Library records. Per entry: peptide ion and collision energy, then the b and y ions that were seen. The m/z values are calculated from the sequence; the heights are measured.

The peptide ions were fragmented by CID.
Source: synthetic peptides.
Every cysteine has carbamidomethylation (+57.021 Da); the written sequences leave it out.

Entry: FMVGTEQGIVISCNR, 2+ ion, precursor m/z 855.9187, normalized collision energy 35
<peaks>
279.116 <5> b2
289.162 <3> y2
378.185 <3> b3
435.206 <2> b4
449.193 <11> y3
459.745 <1> y8^2+
523.774 <2> y9^2+
536.254 <100> b5
588.296 <2> y10^2+
649.309 <56> y5
665.296 <6> b6
667.330 <9> y12^2+
716.864 <43> y13^2+
748.377 <71> y6
782.385 <3> y14^2+
793.355 <16> b7
861.461 <4> y7
918.483 <46> y8
963.460 <27> b9
1046.541 <26> y9
1062.529 <28> b10
1175.584 <58> y10
1262.645 <6> b12
1276.631 <7> y11
1333.653 <24> y12
1422.676 <2> b13
1432.721 <6> y13
1536.719 <2> b14
1563.762 <1> y14
</peaks>

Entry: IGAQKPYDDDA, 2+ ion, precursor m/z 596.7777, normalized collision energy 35
<peaks>
171.113 <2> b2
205.082 <5> y2
242.150 <6> b3
320.109 <4> y3
370.208 <22> b4
379.713 <2> b7^2+
412.177 <1> y7^2+
435.136 <7> y4
437.227 <7> b8^2+
476.206 <4> y8^2+
494.740 <29> b9^2+
498.303 <18> b5
511.725 <18> y9^2+
540.236 <8> y10^2+
552.254 <100> b10^2+
695.252 <43> y6
758.420 <17> b7
823.347 <28> y7
873.446 <17> b8
951.405 <8> y8
988.473 <13> b9
1022.443 <8> y9
1079.464 <18> y10
</peaks>

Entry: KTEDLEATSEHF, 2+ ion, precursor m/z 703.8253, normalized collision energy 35
<peaks>
230.150 <2> b2
303.145 <19> y2
346.156 <3> y6^2+
359.193 <3> b3
410.677 <1> y7^2+
432.188 <3> y3
474.219 <21> b4
519.220 <16> y4
552.756 <1> b10^2+
587.304 <9> b5
620.267 <21> y5
621.286 <100> b11^2+
639.778 <2> y11^2+
691.305 <28> y6
716.346 <12> b6
787.383 <12> b7
820.347 <29> y7
888.431 <15> b8
933.431 <39> y8
975.463 <6> b9
1048.458 <18> y9
1104.505 <50> b10
1177.501 <23> y10
1241.564 <1> b11
1278.548 <46> y11
</peaks>

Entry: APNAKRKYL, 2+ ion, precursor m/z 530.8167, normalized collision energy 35
<peaks>
169.097 <2> b2
283.140 <7> b3
295.165 <9> y2
354.177 <8> b4
383.738 <24> b7^2+
389.750 <7> y6^2+
423.260 <7> y3
446.772 <55> y7^2+
465.269 <66> b8^2+
482.272 <4> b5
495.298 <100> y8^2+
579.361 <17> y4
638.373 <7> b6
707.456 <17> y5
766.468 <15> b7
778.493 <19> y6
892.536 <21> y7
989.589 <1> y8
</peaks>

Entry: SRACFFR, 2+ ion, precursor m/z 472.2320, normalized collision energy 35
<peaks>
175.119 <44> y1
244.140 <16> b2
311.642 <5> b5^2+
315.178 <7> b3
322.187 <12> y2
350.665 <6> y5^2+
385.176 <6> b6^2+
428.716 <11> y6^2+
475.208 <2> b4
622.277 <46> b5
629.286 <33> y4
700.324 <100> y5
769.345 <84> b6
</peaks>

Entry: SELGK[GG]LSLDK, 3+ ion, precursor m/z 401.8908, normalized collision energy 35
<peaks>
147.113 <1> y1
217.082 <23> b2
231.632 <2> y4^2+
262.140 <3> y2
288.174 <4> y5^2+
315.166 <7> b5^2+
330.166 <6> b3
371.708 <11> b6^2+
375.224 <8> y3
387.187 <3> b4
409.243 <2> y6^2+
415.224 <2> b7^2+
437.753 <17> y7^2+
462.256 <22> y4
471.766 <1> b8^2+
494.295 <100> y8^2+
529.280 <2> b9^2+
558.817 <2> y9^2+
575.340 <10> y5
629.325 <3> b5
</peaks>

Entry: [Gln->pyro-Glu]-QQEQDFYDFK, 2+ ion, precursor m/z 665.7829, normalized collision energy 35
<peaks>
240.098 <16> b2
294.181 <44> y2
360.174 <2> y5^2+
369.140 <17> b3
409.208 <69> y3
417.687 <2> y6^2+
481.716 <3> y7^2+
497.199 <19> b4
546.238 <21> y8^2+
572.271 <91> y4
610.267 <7> y9^2+
612.226 <100> b5
719.340 <38> y5
759.294 <74> b6
834.367 <67> y6
922.358 <46> b7
962.425 <21> y7
1037.385 <11> b8
1091.468 <6> y8
1184.453 <18> b9
</peaks>

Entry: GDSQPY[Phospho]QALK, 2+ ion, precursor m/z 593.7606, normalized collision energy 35
<peaks>
260.197 <3> y2
331.234 <2> y3
351.665 <8> y5^2+
388.146 <15> b4
400.191 <2> y6^2+
459.293 <1> y4
507.736 <12> y8^2+
565.250 <4> y9^2+
702.322 <1> y5
799.375 <100> y6
856.287 <1> b7
927.434 <2> y7
1040.408 <5> b9
</peaks>

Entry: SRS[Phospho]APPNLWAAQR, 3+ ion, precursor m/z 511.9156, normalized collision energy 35
<peaks>
175.119 <4> y1
187.611 <2> y3^2+
244.140 <2> b2
290.118 <3> b5^2+
303.178 <8> y2
316.169 <28> y5^2+
338.644 <4> b6^2+
372.711 <15> y6^2+
374.215 <51> y3
395.666 <13> b7^2+
411.139 <3> b3
429.733 <4> y7^2+
445.252 <100> y4
452.208 <41> b8^2+
482.176 <9> b4
526.785 <11> y9^2+
545.247 <31> b9^2+
562.304 <2> y10^2+
579.229 <4> b5
580.766 <18> b10^2+
616.285 <5> b11^2+
631.331 <71> y5
645.803 <3> y11^2+
676.281 <2> b6
680.314 <5> b12^2+
723.854 <3> y12^2+
744.415 <8> y6
790.324 <11> b7
858.458 <1> y7
903.408 <15> b8
</peaks>

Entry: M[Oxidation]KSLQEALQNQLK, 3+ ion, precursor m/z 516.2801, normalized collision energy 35
<peaks>
147.113 <3> y1
251.653 <1> y4^2+
260.197 <20> y2
276.138 <4> b2
302.660 <7> b5^2+
315.682 <9> y5^2+
363.170 <3> b3
367.181 <20> b6^2+
372.224 <21> y6^2+
388.255 <12> y3
402.700 <62> b7^2+
407.743 <20> y7^2+
459.242 <86> b8^2+
472.264 <10> y8^2+
476.254 <3> b4
502.298 <44> y4
523.271 <4> b9^2+
580.292 <9> b10^2+
592.835 <2> y10^2+
604.312 <12> b5
630.357 <100> y5
636.351 <8> y11^2+
644.322 <26> b11^2+
700.864 <76> b12^2+
733.355 <18> b6
743.441 <50> y6
804.392 <32> b7
814.478 <12> y7
917.476 <6> b8
943.521 <6> y8
</peaks>

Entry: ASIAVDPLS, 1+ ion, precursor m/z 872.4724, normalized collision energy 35
<peaks>
272.160 <1> b3
316.187 <17> y3
343.198 <8> b4
431.214 <27> y4
442.266 <12> b5
530.282 <9> y5
557.293 <50> b6
601.319 <14> y6
654.346 <9> b7
714.403 <17> y7
767.430 <100> b8
801.435 <20> y8
</peaks>

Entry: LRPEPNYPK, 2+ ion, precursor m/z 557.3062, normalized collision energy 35
<peaks>
244.166 <32> y2
261.140 <1> y4^2+
270.192 <16> b2
354.195 <3> b6^2+
367.245 <2> b3
407.229 <12> y3
422.714 <6> y7^2+
435.727 <11> b7^2+
484.253 <7> b8^2+
496.288 <34> b4
500.764 <7> y8^2+
521.272 <4> y4
593.341 <2> b5
618.325 <32> y5
707.383 <27> b6
747.367 <1> y6
844.420 <45> y7
870.447 <100> b7
967.500 <4> b8
</peaks>

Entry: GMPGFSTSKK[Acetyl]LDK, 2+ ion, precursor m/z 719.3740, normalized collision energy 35
<peaks>
490.212 <1> b5
545.329 <2> y4
548.306 <2> y9^2+
577.244 <2> b6
588.808 <6> b11^2+
625.343 <100> y11^2+
673.424 <1> y5
690.863 <1> y12^2+
760.456 <1> y6
861.504 <2> y7
893.419 <2> b9
948.536 <7> y8
1063.524 <1> b10
1095.604 <2> y9
1152.626 <2> y10
1176.608 <3> b11
1249.679 <4> y11
1291.635 <3> b12
</peaks>